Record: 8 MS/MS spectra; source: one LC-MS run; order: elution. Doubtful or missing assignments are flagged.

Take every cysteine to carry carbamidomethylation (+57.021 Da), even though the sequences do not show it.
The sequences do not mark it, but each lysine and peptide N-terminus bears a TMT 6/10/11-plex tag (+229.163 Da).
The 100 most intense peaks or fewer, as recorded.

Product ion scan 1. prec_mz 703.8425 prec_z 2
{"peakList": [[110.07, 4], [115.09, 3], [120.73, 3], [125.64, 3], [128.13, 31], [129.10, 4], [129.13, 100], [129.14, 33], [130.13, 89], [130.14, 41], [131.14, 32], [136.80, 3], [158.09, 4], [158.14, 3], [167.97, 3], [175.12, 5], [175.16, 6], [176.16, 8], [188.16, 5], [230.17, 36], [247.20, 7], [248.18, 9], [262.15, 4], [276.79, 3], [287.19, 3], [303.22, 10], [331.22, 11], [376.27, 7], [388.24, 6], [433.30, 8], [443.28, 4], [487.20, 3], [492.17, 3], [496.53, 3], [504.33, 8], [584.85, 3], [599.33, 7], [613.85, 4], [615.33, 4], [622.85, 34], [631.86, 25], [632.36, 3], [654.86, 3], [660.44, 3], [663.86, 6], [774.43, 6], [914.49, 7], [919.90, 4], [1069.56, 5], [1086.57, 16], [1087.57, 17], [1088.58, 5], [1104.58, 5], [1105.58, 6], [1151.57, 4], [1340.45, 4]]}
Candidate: TGM[Oxidation]GS[Phospho]GSAGK (tentative) / TGM[Oxidation]GSGS[Phospho]AGK (tentative)
The doubt is over which residue is modified.
Peak identities (best match): 128.13 reporter, 129.13 reporter, 129.14 reporter, 130.13 reporter, 130.14 reporter, 131.14 reporter, 230.17 whole tag, 303.22 a1, 331.22 b1, 376.27 y1, 388.24 b2, 433.30 y2, 504.33 y3, 654.86 precursor-H3PO4++, 774.43 y7-H3PO4

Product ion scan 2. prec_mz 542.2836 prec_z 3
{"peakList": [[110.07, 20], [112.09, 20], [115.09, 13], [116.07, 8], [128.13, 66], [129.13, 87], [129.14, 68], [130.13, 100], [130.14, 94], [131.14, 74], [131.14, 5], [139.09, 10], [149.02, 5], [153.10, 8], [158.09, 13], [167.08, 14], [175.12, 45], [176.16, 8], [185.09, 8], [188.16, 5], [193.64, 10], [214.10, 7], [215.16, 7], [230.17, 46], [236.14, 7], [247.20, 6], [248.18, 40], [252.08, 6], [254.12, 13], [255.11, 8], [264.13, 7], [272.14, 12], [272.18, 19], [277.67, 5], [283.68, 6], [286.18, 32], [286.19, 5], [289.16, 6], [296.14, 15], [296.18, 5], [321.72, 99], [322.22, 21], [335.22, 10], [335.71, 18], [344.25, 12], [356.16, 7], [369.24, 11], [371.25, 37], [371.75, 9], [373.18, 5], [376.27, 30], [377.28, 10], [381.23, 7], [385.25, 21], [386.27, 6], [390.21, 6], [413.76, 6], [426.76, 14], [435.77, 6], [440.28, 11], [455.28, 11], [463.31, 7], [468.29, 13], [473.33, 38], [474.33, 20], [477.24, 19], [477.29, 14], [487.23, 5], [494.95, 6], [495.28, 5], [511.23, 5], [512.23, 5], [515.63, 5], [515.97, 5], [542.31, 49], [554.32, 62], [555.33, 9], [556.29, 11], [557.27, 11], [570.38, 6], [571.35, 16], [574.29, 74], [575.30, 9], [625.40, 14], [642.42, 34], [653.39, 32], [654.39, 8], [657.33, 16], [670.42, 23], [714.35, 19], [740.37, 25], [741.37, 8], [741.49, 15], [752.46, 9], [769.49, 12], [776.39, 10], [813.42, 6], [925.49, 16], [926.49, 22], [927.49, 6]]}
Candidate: RANVVTT[Phospho]PSTNR (tentative) / RANVVT[Phospho]TPSTNR (tentative)
The doubt is over which residue is modified.
Peak identities (best match): 112.09 Imm-R-NH3, 128.13 reporter, 129.13 reporter, 129.14 reporter, 130.13 reporter, 130.14 reporter, 131.14 reporter, 131.14 reporter, 158.09 y1-NH3, 175.12 y1, 193.64 b1++, 230.17 whole tag, 272.14 y2-NH3, 277.67 b3-NH3++, 286.18 b3++, 289.16 y2, 335.71 b4++, 373.18 y3-NH3, 385.25 b5++, 386.27 b1, 390.21 y3, 426.76 b6-H2O++, 435.77 b6++, 440.28 b2-NH3, 477.24 y4, 477.29 b7-H3PO4++, 554.32 b3-NH3, 555.33 b3-NH3 13C, 556.29 y5-H2O, 557.27 y5-NH3, 571.35 b3, 574.29 y5, 575.30 y5 13C, 642.42 a4, 653.39 b4-NH3, 654.39 b4-NH3 13C, 657.33 y6-H3PO4, 670.42 b4, 741.49 a5, 752.46 b5-NH3, 769.49 b5

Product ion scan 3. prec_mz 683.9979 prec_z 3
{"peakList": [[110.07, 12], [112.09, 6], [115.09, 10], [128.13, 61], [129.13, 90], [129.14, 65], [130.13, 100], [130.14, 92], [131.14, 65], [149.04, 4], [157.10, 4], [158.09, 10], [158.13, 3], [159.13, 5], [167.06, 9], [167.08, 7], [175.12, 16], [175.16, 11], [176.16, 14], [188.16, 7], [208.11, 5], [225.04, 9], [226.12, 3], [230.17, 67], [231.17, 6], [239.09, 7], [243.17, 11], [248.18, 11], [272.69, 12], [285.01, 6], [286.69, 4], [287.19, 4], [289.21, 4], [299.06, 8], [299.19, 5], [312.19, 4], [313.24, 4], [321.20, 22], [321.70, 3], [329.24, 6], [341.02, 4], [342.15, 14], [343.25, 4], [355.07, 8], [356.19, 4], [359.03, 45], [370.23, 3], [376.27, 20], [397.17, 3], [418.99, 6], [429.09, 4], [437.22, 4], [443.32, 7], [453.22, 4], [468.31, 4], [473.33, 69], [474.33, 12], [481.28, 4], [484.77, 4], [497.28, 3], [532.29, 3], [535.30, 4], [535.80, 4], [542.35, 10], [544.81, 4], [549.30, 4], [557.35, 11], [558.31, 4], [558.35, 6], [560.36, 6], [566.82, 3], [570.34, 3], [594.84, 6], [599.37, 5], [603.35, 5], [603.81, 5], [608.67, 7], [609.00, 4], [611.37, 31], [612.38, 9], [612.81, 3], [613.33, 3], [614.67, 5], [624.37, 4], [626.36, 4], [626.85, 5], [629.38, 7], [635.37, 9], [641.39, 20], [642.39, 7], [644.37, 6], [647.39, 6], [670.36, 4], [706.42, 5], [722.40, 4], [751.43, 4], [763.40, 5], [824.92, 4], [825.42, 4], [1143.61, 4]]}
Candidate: VRSS[Phospho]PS[Phospho]GNTQSSPK (fair) / VRSS[Phospho]PSGNTQS[Phospho]SPK (speculative) / VRSS[Phospho]PSGNTQSS[Phospho]PK (speculative)
The doubt is over which residue is modified.
Peak identities (best match): 112.09 Imm-R-NH3, 128.13 reporter, 129.13 reporter, 129.14 reporter, 130.13 reporter, 130.14 reporter, 131.14 reporter, 230.17 whole tag, 231.17 whole tag 13C, 243.17 b2++, 286.69 b3++, 321.20 b4-H3PO4++, 321.70 b4-H3PO4++ 13C, 329.24 b1, 376.27 y1, 453.22 b6-H3PO4++, 468.31 b2-NH3, 473.33 y2, 474.33 y2 13C, 542.35 y3-H2O, 560.36 y3, 629.38 y4-H2O, 641.39 b4-H3PO4, 642.39 b4-H3PO4 13C, 647.39 y4

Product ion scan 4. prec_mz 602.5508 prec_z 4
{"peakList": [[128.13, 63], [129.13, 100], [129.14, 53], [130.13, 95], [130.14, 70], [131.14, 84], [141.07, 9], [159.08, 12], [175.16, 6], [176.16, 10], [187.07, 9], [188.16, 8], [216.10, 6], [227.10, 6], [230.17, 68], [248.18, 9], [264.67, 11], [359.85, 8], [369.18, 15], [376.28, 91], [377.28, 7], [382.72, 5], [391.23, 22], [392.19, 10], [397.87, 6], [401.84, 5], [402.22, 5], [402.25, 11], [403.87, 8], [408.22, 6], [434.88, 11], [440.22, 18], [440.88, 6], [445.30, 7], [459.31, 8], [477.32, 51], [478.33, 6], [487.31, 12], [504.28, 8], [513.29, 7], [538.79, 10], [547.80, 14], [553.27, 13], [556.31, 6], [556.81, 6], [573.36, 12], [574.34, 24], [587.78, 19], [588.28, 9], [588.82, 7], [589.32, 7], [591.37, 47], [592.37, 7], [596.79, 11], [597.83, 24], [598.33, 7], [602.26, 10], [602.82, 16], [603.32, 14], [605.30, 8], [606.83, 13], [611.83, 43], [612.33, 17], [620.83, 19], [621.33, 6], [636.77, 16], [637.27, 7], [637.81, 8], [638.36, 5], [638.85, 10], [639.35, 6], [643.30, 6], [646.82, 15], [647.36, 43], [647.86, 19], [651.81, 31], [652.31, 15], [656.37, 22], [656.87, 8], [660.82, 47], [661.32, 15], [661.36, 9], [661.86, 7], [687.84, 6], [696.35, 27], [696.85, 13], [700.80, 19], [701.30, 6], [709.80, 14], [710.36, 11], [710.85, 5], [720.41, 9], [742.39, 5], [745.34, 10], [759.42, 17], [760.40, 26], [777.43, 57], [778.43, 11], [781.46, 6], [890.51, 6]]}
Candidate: T[Phospho]RSRS[Phospho]PESQVIGENTK (tentative) / TRS[Phospho]RS[Phospho]PESQVIGENTK (tentative)
The doubt is over which residue is modified.
Peak identities (best match): 128.13 reporter, 129.13 reporter, 129.14 reporter, 130.13 reporter, 130.14 reporter, 131.14 reporter, 159.08 GE-CO internal, 187.07 GE internal, 216.10 SQ internal, 227.10 PE internal, 230.17 whole tag, 376.28 y1, 377.28 y1 13C, 401.84 b7+++, 440.22 b5-H3PO4++, 459.31 y2-H2O, 477.32 y2, 478.33 y2 13C, 553.27 b7-H3PO4++, 573.36 y3-H2O, 574.34 y3-NH3, 591.37 y3, 592.37 y3 13C, 596.79 b8-H3PO4++, 636.77 b8-H2O++, 637.27 b8-H2O++ 13C, 660.82 b9-H3PO4++, 661.32 b9-H3PO4++ 13C, 700.80 b9-H2O++, 701.30 b9-H2O++ 13C, 709.80 b9++, 710.36 b10-H3PO4++, 710.85 b10-H3PO4++ 13C, 720.41 y4, 759.42 y5-H2O, 760.40 y5-NH3, 777.43 y5, 778.43 y5 13C, 890.51 y6

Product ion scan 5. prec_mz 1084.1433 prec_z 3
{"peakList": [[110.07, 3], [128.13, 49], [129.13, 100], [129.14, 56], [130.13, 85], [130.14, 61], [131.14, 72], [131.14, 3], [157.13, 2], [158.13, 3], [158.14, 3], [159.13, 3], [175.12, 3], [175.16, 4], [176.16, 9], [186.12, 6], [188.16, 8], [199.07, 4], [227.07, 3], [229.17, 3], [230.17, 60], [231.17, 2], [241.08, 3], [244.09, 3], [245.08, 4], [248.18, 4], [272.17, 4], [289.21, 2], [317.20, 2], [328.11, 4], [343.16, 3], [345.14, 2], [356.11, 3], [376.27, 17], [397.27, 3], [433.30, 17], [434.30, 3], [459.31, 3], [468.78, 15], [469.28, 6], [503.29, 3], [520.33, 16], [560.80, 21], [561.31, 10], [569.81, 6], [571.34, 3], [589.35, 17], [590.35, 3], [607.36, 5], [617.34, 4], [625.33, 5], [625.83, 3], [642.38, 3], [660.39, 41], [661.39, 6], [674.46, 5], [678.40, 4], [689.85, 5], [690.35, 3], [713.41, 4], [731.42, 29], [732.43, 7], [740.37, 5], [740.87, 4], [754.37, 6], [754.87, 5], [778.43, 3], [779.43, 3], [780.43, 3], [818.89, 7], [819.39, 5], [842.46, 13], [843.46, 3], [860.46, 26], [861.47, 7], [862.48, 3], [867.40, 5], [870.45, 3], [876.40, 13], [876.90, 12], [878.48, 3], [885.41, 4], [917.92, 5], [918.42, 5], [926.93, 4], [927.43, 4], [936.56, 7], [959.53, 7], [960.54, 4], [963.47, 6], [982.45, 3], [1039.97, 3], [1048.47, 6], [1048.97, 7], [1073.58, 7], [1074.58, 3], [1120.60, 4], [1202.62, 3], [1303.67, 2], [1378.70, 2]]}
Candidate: SKFDS[Phospho]DEEEEDTENVEAAS[Phospho]SGK (firm)
Modified residues: phosphorylation on S5 and phosphorylation on S19
Mass error: -0.5 ppm
Matched intensity: 84%
Bond coverage: 6 of 21
Peak identities: 128.13 reporter, 129.13 reporter, 129.14 reporter, 130.13 reporter, 130.14 reporter, 131.14 reporter, 131.14 reporter, 227.07 DE-H2O internal, 230.17 whole tag, 231.17 whole tag 13C, 244.09 EN internal, 245.08 DE internal, 289.21 a1, 317.20 b1, 343.16 ENV internal, 345.14 TEN internal, 376.27 y1, 433.30 y2, 434.30 y2 13C, 468.78 b4++, 469.28 b4++ 13C, 503.29 b5-H3PO4++, 520.33 y3, 560.80 b6-H3PO4++, 561.31 b6-H3PO4++ 13C, 589.35 y4-H3PO4, 590.35 y4-H3PO4 13C, 625.33 b7-H3PO4++, 625.83 b7-H3PO4++ 13C, 660.39 y5-H3PO4, 661.39 y5-H3PO4 13C, 674.46 b2, 689.85 b8-H3PO4++, 690.35 b8-H3PO4++ 13C, 731.42 y6-H3PO4, 732.43 y6-H3PO4 13C, 754.37 b9-H3PO4++, 754.87 b9-H3PO4++ 13C, 818.89 b10-H3PO4++, 819.39 b10-H3PO4++ 13C, 860.46 y7-H3PO4, 861.47 y7-H3PO4 13C, 862.48 y7-H3PO4 13C2, 876.40 b11-H3PO4++, 876.90 b11-H3PO4++ 13C, 926.93 b12-H3PO4++, 927.43 b12-H3PO4++ 13C, 936.56 b4, 959.53 y8-H3PO4, 960.54 y8-H3PO4 13C, 1048.47 b14-H3PO4++, 1048.97 b14-H3PO4++ 13C, 1073.58 y9-H3PO4, 1074.58 y9-H3PO4 13C, 1120.60 b6-H3PO4, 1202.62 y10-H3PO4, 1303.67 y11-H3PO4, 1378.70 b8-H3PO4

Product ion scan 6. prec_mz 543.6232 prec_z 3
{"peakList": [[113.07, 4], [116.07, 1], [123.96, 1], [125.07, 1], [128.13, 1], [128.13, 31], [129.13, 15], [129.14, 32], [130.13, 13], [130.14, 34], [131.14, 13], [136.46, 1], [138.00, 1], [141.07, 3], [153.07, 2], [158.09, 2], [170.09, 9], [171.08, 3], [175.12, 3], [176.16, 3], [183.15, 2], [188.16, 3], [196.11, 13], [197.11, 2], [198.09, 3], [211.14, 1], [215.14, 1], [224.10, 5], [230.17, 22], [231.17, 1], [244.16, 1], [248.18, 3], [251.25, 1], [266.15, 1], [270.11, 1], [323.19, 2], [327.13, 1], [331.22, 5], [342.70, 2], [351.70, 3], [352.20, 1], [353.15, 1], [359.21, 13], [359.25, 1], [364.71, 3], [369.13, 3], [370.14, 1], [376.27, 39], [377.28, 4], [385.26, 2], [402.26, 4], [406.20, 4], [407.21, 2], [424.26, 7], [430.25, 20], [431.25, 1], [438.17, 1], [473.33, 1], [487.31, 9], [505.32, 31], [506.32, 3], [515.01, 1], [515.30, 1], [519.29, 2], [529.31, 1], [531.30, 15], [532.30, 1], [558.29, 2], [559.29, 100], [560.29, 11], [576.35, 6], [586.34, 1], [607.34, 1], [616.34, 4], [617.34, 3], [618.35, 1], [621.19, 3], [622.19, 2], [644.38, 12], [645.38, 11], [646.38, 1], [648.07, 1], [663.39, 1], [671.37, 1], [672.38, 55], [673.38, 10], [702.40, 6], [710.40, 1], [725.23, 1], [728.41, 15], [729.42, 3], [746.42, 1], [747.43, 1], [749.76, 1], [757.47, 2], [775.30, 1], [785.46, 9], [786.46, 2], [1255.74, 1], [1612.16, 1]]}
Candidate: EAELLT[Phospho]SAEK (tentative) / EAELLTS[Phospho]AEK (tentative)
The doubt is over which residue is modified.
Peak identities (best match): 128.13 reporter, 128.13 reporter, 129.13 reporter, 129.14 reporter, 130.13 reporter, 130.14 reporter, 131.14 reporter, 230.17 whole tag, 231.17 whole tag 13C, 244.16 y2-H2O++, 323.19 y4-H2O++, 331.22 a1, 359.21 b1, 359.25 y1-NH3, 376.27 y1, 377.28 y1 13C, 402.26 a2, 430.25 b2, 431.25 b2 13C, 487.31 y2-H2O, 505.32 y2, 506.32 y2 13C, 531.30 a3, 532.30 a3 13C, 559.29 b3, 560.29 b3 13C, 576.35 y3, 644.38 a4, 645.38 y4-H2O, 646.38 y4-H2O 13C, 672.38 b4, 673.38 b4 13C, 746.42 y5-H3PO4, 747.43 y5-H3PO4 13C, 757.47 a5, 785.46 b5, 786.46 b5 13C

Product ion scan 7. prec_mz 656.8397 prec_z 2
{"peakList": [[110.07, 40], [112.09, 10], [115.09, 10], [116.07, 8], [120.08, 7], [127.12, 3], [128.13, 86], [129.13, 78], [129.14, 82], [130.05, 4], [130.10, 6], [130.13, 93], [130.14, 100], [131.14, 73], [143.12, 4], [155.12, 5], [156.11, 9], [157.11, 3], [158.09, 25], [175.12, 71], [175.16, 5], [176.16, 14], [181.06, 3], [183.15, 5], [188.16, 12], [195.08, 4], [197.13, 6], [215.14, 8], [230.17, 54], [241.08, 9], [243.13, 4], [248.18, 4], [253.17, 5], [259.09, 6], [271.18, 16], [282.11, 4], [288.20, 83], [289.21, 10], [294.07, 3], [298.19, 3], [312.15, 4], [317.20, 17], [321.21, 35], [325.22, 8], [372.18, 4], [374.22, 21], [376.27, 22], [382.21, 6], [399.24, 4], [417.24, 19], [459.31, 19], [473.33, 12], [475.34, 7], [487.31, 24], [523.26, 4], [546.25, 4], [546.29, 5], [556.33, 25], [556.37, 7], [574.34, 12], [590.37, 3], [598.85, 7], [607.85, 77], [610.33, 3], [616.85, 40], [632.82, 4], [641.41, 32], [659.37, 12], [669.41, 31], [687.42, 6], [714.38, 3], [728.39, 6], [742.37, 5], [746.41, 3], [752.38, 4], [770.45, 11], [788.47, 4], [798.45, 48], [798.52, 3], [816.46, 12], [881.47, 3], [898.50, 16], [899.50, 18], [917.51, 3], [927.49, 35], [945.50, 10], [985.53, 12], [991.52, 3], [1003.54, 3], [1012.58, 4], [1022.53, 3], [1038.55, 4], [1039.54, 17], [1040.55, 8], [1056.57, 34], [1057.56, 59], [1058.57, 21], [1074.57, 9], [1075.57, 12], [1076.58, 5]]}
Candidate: SGLS[Phospho]LEELR (firm)
Modified residues: phosphorylation on S4
Mass error: +0.8 ppm
Matched intensity: 65%
Bond coverage: 8 of 8
Peak identities: 112.09 Imm-R-NH3, 127.12 reporter, 128.13 reporter, 129.13 reporter, 129.14 reporter, 130.13 reporter, 130.14 reporter, 131.14 reporter, 157.11 y1-H2O, 158.09 y1-NH3, 175.12 y1, 215.14 LE-CO internal, 230.17 whole tag, 241.08 EE-H2O internal, 243.13 LE internal, 259.09 EE internal, 271.18 y2-NH3, 288.20 y2, 289.21 y2 13C, 317.20 b1, 372.18 LEE internal, 374.22 b2, 399.24 y3-H2O, 417.24 y3, 459.31 a3, 487.31 b3, 546.29 y4, 556.33 b4-H3PO4, 607.85 precursor-H3PO4++, 659.37 y5, 669.41 b5-H3PO4, 728.39 y6-H3PO4, 798.45 b6-H3PO4, 898.50 y8-H3PO4, 899.50 y8-H3PO4 13C, 927.49 b7-H3PO4

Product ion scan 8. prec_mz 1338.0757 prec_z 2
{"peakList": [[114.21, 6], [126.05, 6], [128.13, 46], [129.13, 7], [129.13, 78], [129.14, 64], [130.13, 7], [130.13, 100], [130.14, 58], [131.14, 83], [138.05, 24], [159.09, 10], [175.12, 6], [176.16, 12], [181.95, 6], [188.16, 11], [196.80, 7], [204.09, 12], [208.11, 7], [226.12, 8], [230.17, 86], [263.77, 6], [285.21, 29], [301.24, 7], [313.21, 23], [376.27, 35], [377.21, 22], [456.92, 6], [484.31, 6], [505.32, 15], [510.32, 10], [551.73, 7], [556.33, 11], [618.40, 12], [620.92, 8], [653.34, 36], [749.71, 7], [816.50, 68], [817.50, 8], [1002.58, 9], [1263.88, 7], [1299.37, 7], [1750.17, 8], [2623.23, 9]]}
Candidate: M[Oxidation]PQDGS[Phospho]DDEDEEWPTLEK (good)
Modified residues: oxidation on M1 and phosphorylation on S6
Mass error: -1.1 ppm
Matched intensity: 74%
Bond coverage: 6 of 17
Peak identities: 128.13 reporter, 129.13 reporter, 129.13 reporter, 129.14 reporter, 130.13 reporter, 130.13 reporter, 130.14 reporter, 131.14 reporter, 159.09 Imm-W, 230.17 whole tag, 376.27 y1, 377.21 b1, 505.32 y2, 618.40 y3, 653.34 b4-CH4SO, 816.50 y5, 817.50 y5 13C, 1002.58 y6

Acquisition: Source species: Homo sapiens. Digestion enzyme: trypsin. The measurements were made on Q Exactive.